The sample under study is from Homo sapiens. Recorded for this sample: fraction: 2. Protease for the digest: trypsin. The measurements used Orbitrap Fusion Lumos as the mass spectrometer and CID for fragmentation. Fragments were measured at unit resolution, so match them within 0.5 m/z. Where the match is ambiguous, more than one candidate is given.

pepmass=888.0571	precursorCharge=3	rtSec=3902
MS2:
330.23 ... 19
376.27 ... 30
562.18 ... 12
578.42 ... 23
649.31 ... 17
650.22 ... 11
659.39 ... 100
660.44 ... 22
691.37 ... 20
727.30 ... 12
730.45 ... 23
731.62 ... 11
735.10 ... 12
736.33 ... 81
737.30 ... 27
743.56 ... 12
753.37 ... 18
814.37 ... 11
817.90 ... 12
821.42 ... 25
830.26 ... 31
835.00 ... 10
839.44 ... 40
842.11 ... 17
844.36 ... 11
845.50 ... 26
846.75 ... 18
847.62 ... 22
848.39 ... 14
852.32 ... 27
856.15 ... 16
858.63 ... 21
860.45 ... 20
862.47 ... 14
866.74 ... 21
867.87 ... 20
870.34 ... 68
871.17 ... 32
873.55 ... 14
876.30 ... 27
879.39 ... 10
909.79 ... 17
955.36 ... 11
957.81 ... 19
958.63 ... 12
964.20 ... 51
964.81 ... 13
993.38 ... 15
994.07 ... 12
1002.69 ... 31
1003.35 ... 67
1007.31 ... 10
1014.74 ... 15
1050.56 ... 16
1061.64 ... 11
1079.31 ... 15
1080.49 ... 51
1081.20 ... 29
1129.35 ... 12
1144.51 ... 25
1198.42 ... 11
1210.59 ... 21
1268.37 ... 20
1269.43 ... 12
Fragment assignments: 330.23 y3^2+, 376.27 y1, 578.42 b3, 649.31 b4, 659.39 y3, 660.44 y3 isotope, 727.30 y11^2+, 730.45 y4, 731.62 y4 isotope, 736.33 b5, 737.30 b5 isotope, 743.56 b12^2+, 845.50 y5, 862.47 a7, 957.81 b16-H2O^2+, 964.20 y15^2+, 993.38 b17-H2O^2+, 1002.69 b17^2+, 1050.56 b8, 1210.59 b9
Possible peptides:
- (tmt)-TC(cam)SASPGC(cam)C(cam)GSMM(ox)GQDAPWK(tmt) (likely, 70%)
- (tmt)-TC(cam)SASPGC(cam)C(cam)GSM(ox)MGQDAPWK(tmt) (unlikely, 30%)
Too few site-determining ions to place the modification firmly.
Taxon: Homo sapiens; Observed mass: 2661.149 Da